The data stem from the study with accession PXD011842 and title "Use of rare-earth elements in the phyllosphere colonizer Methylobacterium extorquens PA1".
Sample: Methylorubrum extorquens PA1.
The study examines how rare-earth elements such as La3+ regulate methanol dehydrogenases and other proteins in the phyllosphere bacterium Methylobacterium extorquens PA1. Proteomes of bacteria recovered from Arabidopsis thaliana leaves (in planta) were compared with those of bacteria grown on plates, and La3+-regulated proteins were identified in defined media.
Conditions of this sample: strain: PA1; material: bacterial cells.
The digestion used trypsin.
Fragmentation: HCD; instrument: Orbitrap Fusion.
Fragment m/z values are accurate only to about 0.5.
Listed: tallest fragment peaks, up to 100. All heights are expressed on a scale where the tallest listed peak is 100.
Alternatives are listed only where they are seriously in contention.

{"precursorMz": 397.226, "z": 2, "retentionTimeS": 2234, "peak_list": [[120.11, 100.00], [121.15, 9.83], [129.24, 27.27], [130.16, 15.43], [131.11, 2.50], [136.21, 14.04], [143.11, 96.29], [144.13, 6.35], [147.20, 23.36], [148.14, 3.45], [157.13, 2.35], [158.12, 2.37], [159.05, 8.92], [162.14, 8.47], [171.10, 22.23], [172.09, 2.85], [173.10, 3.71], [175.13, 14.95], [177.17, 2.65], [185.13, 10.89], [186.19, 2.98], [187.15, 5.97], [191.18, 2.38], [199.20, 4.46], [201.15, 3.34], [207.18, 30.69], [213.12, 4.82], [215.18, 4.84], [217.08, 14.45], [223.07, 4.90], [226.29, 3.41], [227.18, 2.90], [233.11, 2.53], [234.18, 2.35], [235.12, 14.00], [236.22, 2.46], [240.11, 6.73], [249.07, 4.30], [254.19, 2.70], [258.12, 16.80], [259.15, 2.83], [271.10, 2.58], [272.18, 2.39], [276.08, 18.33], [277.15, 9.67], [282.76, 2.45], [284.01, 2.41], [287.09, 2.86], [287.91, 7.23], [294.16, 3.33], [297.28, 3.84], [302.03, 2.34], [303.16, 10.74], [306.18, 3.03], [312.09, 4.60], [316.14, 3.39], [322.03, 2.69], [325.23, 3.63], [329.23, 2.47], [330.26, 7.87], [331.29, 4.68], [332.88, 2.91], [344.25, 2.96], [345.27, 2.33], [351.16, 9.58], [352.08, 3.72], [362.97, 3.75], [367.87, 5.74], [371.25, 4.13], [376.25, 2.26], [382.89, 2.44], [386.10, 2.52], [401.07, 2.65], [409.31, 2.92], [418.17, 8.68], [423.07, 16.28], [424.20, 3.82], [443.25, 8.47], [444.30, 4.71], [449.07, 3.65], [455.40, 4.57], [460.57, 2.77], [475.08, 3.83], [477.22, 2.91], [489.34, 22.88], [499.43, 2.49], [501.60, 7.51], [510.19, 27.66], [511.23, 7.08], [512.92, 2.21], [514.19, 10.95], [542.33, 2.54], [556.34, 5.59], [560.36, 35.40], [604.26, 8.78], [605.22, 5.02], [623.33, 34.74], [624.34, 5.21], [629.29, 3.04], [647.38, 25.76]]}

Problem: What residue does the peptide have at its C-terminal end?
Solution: The residue is lysine (K).

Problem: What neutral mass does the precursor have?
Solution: Evaluating 2 × (m/z − 1.00728) gives 792.437 Da.

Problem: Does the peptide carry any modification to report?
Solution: None.

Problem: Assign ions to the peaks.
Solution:
- y(1) +K, 147.20
- y(2) +E, 276.08
- y(3) +F, 423.07
- y(4) +S, 510.19
- y(5) +I, 623.33
- b(2) +AV, 171.10
- b(4) +IS, 371.25
- b(6) +FE, 647.38
- y(2)-H2O, 258.12
- b(6)-H2O, 629.29
- a(2), 143.11
- imm. F, 120.11
- y(3) iso1, 424.20
- y(4) iso1, 511.23
- y(5) iso1, 624.34

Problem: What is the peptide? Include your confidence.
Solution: AVISFEK (98%)

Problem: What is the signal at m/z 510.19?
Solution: m/z 510.19 represents y(4), namely the last 4 residues (SFEK), charge 1+.